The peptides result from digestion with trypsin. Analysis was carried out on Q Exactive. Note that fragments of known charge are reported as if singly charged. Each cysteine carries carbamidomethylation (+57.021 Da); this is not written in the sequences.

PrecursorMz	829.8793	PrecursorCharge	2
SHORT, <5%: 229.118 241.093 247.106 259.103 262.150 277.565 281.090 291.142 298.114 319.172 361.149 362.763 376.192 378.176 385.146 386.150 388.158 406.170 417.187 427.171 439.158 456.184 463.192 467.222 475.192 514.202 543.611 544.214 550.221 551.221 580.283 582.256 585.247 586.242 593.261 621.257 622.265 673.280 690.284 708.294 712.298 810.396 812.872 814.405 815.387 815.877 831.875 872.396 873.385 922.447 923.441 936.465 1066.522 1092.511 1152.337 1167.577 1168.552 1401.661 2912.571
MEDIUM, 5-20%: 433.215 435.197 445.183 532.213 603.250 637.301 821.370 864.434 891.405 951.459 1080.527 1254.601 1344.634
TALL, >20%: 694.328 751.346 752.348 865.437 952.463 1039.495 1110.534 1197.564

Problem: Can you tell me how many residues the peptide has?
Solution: A total of 20 residues.

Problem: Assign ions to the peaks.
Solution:
262.15	y2 +SR
319.17	y3 +G
376.19	y4 +G
433.22	y5 +G
580.28	y6 +F
637.30	y7 +G
694.33	y8 +G
751.35	y9 +G
864.43	y10 +L
951.46	y11 +S
259.10	b4
463.19	b6 +GF
550.22	b7 +S
621.26	b8 +A
708.29	b9 +S
1092.51	y13-NH3
241.09	b4-H2O
298.11	b5-H2O
445.18	b6-H2O
532.21	b7-H2O
603.25	b8-H2O
690.28	b9-H2O
435.20	a6
821.37	precursor-NH3 2+

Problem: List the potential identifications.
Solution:
1) GSGGGFSASSLGGGFGGGSR, 99%

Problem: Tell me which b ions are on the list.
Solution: b4, b6, b7, b8 and b9.

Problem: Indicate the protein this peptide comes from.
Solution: Keratin, type I cytoskeletal 9 (KRT9, P35527, Homo sapiens), residues 76 to 95.

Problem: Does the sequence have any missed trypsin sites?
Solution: Missed cleavages: none.